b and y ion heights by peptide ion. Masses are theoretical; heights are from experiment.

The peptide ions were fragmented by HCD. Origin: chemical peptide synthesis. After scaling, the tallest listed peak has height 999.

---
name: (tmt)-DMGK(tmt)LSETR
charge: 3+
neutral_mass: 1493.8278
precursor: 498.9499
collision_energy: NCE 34
peakList:
  175.119: 200  # y1
  276.167: 899  # y2
  345.197: 100  # b1
  445.762: 100  # b4++
  476.238: 20  # b2
  492.241: 20  # y4
  502.304: 150  # b5++
  510.306: 50  # y7++
  545.820: 180  # b6++
  575.826: 210  # y8++
  605.325: 20  # y5
  610.341: 999  # b7++
  660.865: 140  # b8++

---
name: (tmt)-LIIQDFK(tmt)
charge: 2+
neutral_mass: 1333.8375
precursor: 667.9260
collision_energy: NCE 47
peakList:
  343.254: 999  # b1
  376.276: 150  # y1
  456.338: 370  # b2
  523.344: 290  # y2
  569.422: 90  # b3
  638.371: 70  # y3
  697.481: 30  # b4
  766.430: 50  # y4
  812.508: 60  # b5
  879.514: 30  # y5
  992.598: 10  # y6

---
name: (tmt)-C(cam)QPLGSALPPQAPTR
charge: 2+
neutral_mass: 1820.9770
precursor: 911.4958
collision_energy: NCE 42
peakList:
  175.119: 270  # y1
  276.167: 20  # y2
  373.219: 210  # y3
  390.201: 999  # b1
  444.257: 140  # y4
  518.259: 699  # b2
  572.315: 20  # y5
  615.312: 50  # b3
  669.368: 130  # y6
  728.396: 120  # b4
  766.421: 599  # y7
  785.418: 100  # b5
  872.450: 250  # b6
  879.505: 80  # y8
  943.487: 310  # b7
  950.542: 50  # y9
  1037.574: 60  # y10
  1056.571: 160  # b8
  1094.595: 120  # y11
  1207.679: 50  # y12
  1304.732: 260  # y13
  1432.791: 30  # y14

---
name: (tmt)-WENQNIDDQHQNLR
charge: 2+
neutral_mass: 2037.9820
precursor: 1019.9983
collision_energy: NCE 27
peakList:
  795.422: 999  # y6
  910.449: 666  # y7
  1129.548: 333  # b7
  1244.574: 666  # b8

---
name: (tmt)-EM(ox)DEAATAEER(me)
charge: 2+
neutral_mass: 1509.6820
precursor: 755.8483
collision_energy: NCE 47
peakList:
  189.135: 999  # y1
  318.177: 729  # y2
  359.213: 440  # b1
  447.220: 60  # y3
  506.248: 20  # b2
  518.257: 160  # y4
  619.305: 70  # y5
  621.275: 80  # b3
  690.342: 70  # y6
  750.318: 80  # b4
  761.379: 130  # y7
  821.355: 60  # b5
  890.421: 220  # y8
  892.392: 30  # b6
  1005.448: 80  # y9

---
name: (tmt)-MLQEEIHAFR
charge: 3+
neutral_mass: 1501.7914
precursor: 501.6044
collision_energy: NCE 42
peakList:
  175.119: 589  # y1
  265.645: 749  # y4++
  322.187: 400  # y2
  361.211: 999  # b1
  393.224: 949  # y3
  451.230: 20  # y7++
  474.295: 989  # b2
  530.283: 859  # y4
  602.353: 739  # b3
  643.367: 270  # y5
  731.396: 549  # b4
  772.410: 110  # y6
  860.439: 400  # b5
  901.453: 100  # y7
  973.523: 40  # b6
  1029.511: 30  # y8

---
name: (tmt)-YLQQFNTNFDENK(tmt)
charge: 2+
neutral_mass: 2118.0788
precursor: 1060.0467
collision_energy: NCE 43
peakList:
  376.276: 240  # y1
  393.234: 999  # b1
  490.319: 150  # y2
  506.318: 380  # b2
  619.361: 170  # y3
  634.376: 320  # b3
  762.435: 170  # b4
  909.503: 40  # b5
  995.500: 30  # y6
  1023.546: 30  # b6
  1210.590: 10  # y8

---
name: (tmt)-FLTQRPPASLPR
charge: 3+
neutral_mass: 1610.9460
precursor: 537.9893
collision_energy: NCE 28
peakList:
  175.119: 90  # y1
  272.172: 30  # y2
  320.692: 20  # y6++
  369.219: 340  # y7++
  377.239: 50  # b1
  438.269: 999  # b5++
  447.269: 30  # y8++
  472.288: 50  # y4
  490.323: 100  # b2
  511.299: 30  # y9++
  543.325: 30  # y5
  561.823: 50  # y10++
  570.840: 30  # b8++
  591.370: 90  # b3
  614.356: 140  # b9++
  618.365: 110  # y11++
  640.378: 110  # y6
  670.898: 380  # b10++
  719.429: 140  # b4
  737.430: 569  # y7
  875.530: 20  # b5

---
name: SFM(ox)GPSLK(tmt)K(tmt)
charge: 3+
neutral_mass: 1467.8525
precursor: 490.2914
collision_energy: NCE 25
peakList:
  235.108: 70  # b2
  367.270: 70  # y2++
  376.276: 80  # y1
  382.143: 50  # b3
  423.812: 40  # y3++
  439.165: 30  # b4
  467.328: 30  # y4++
  515.855: 430  # y5++
  544.366: 999  # y6++
  617.883: 460  # y7++